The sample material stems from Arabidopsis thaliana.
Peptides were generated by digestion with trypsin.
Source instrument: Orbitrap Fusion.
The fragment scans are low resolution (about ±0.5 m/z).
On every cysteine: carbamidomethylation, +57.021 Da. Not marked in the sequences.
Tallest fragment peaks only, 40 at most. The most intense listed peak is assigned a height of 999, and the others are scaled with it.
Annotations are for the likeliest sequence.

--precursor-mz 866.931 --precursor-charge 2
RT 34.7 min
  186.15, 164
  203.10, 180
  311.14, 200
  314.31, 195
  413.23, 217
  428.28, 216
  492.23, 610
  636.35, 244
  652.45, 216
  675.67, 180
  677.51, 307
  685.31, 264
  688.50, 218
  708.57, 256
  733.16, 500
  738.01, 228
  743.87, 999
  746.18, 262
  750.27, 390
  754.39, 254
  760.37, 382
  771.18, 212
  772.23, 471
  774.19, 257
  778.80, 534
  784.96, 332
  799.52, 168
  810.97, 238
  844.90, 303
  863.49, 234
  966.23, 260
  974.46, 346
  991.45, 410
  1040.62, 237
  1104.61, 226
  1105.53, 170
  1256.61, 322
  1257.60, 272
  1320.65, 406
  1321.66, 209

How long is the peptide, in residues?
The peptide has 17 residues.

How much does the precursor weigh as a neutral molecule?
The expression (m/z − 1.00728) × 2 evaluates to 1731.847 Da.

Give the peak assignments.
b3+ 186.15
b4+ 314.31
b5+ 413.23
y4+ 492.23
y6+ 636.35
y7+ 750.27
y8+ 863.49
y9-NH3+ 974.46
y9+ 991.45
y10+ 1104.61
y10+ isotope 1105.53
y12+ 1320.65

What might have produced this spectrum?
1. GAGQVSEIQINGSPM(ox)TK - firm

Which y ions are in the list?
y4, y6, y7, y8, y9, y10 and y12.

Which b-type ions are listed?
b3, b4 and b5.

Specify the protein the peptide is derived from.
Alpha-xylosidase 1 (XYL1, Q9S7Y7), residues 851 to 867 (other genes whose proteins hold it: 2).